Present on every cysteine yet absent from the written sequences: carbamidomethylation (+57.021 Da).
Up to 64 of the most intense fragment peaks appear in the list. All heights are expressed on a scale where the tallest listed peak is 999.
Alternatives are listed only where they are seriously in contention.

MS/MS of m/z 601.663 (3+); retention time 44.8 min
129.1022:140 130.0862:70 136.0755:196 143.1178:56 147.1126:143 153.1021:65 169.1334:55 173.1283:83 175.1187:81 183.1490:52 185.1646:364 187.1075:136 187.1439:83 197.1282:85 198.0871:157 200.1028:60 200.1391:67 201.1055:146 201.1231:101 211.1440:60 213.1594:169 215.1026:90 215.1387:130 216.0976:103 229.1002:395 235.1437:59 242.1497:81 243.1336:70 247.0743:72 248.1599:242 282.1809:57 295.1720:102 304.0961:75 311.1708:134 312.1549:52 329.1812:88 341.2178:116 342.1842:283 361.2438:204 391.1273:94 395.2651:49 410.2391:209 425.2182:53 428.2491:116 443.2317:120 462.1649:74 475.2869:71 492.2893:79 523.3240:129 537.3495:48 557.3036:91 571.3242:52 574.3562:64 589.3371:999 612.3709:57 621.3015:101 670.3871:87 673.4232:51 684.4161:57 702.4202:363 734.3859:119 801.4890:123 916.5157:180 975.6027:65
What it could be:
1. VIQSIASGMDVLPMITK	high, 99%
PTMs: none | Chemical formula: C79H139N19O24S2 | Explained intensity: 79% | Bonds covered: 12 of 16 | Source protein: L-threonine 3-dehydrogenase Tdh (tdh, L7VMY8) | Residues: 355-371 | Species: Thermoclostridium stercorarium | Residues the ladder does not order: V1-I2, I5-A6, S7-M9
Matched peaks: 147.1126 is y1, 248.1599 is y2, 361.2438 is y3, 492.2893 is y4, 589.3371 is y5, 295.1720 is y5++, 702.4202 is y6, 801.4890 is y7, 916.5157 is y8, 213.1594 is b2, 341.2178 is b3, 428.2491 is b4, 612.3709 is b6, 129.1022 is y1-H2O, 130.0862 is y1-NH3, 571.3242 is y5-H2O, 684.4161 is y6-H2O, 410.2391 is b4-H2O, 523.3240 is b5-H2O, 185.1646 is a2, 173.1283 is int. SI-CO, 183.1490 is int. LP-CO, 187.1075 is int. DV-CO, 187.1439 is int. IT-CO, 197.1282 is int. IT-H2O, 198.0871 is int. QS-H2O, 201.1055 is int. PM-CO, 201.1231 is int. SI, 211.1440 is int. LP, 215.1026 is int. DV, 215.1387 is int. IT, 216.0976 is int. QS, 229.1002 is int. PM, 242.1497 is int. IQ, 247.0743 is int. MD, 304.0961 is int. GMD, 311.1708 is int. IQS-H2O, 329.1812 is int. IQS, 342.1842 is int. LPM, 391.1273 is int. SGMD, 443.2317 is int. PMIT

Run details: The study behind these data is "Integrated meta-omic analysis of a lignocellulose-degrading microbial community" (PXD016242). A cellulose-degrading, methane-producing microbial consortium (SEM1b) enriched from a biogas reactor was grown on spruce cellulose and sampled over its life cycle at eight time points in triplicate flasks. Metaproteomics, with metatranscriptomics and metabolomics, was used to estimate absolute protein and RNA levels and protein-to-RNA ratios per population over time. Experimental condition: organism: SEM1b microbial consortium (Ruminiclostridium thermocellum, Coprothermobacter proteolyticus, Methanothermobacter thermautotrophicus and others); material: cells from culture; medium: spruce cellulose medium; time: 13 h. Peptides were produced with trypsin as the protease. MS/MS on Q Exactive, fragmentation by HCD.